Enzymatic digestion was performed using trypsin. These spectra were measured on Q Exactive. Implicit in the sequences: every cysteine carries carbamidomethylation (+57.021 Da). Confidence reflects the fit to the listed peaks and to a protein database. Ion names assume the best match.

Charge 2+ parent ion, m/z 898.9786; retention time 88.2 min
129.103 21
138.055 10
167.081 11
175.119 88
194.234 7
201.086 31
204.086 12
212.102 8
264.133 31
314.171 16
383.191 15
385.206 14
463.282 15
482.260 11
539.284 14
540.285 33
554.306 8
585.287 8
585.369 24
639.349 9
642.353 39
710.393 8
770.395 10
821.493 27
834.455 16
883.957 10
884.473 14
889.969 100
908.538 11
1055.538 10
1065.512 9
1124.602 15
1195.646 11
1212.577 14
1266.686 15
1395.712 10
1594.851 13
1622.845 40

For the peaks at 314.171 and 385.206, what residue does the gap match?
A difference of 71.035 is observed; it matches alanine (A), residue mass 71.037.

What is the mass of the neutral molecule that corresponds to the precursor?
The expression (m/z − 1.00728) × 2 evaluates to 1795.943 Da.

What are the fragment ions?
175.119 → y1
201.086 → b2
314.171 → b3
385.206 → b4
463.282 → y8++
585.287 → b6
585.369 → y5
642.353 → y12++
821.493 → y7-NH3
834.455 → y16++
889.969 → p-H2O++
1124.602 → y10-NH3
1195.646 → y11-NH3
1212.577 → b12
1266.686 → y12-NH3
1395.712 → y13-NH3
1622.845 → b16

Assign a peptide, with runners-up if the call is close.
EALAEAASESPRPTLVR, 0.99

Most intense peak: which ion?
The peak at m/z 889.969 belongs to p-H2O++, i.e. the whole peptide after loss of water.

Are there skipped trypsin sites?
The peptide contains none.

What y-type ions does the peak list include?
y1, y5, y8, y12 and y16.